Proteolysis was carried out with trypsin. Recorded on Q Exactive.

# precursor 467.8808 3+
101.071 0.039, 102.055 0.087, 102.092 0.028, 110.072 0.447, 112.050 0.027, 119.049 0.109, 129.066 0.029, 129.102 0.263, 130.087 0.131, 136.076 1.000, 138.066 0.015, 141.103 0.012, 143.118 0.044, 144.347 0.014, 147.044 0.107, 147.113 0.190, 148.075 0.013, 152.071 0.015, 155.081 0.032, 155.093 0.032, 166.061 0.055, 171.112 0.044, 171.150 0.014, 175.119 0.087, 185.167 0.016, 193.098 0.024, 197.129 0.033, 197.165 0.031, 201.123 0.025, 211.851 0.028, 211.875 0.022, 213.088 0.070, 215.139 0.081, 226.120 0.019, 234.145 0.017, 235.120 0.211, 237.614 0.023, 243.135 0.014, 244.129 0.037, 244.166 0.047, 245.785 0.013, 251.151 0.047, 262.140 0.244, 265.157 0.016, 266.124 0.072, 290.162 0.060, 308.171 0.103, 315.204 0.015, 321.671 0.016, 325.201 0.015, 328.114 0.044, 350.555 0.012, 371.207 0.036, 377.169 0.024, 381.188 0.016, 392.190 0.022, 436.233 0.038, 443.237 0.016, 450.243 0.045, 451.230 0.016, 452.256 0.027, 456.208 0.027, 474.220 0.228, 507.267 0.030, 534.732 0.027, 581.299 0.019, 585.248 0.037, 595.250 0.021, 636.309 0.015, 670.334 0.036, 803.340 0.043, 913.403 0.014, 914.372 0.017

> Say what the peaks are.
- 147.113: y1
- 262.140: y2
- 377.169: y3
- 474.220: y4
- 237.614: y4²⁺
- 803.340: y7
- 534.732: y9²⁺
- 670.334: b6
- 129.102: y1-H2O
- 130.087: y1-NH3
- 244.129: y2-H2O
- 456.208: y4-H2O
- 585.248: y5-H2O
- 913.403: y8-H2O
- 914.372: y8-NH3
- 193.098: a2
- 143.118: GL-CO internal
- 171.112: GL internal
- 213.088: PD internal
- 251.151: LH internal
- 266.124: HQ internal
- 308.171: GLH internal
- 328.114: PDD internal
- 436.233: GLHQ internal
- 450.243: LHQA internal
- 101.071: imm. Q
- 102.055: imm. E
- 110.072: imm. H
- 136.076: imm. Y

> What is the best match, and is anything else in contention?
YGLHQAEEPDDK [99%]

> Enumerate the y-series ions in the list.
y1, y2, y3, y4, y7 and y9.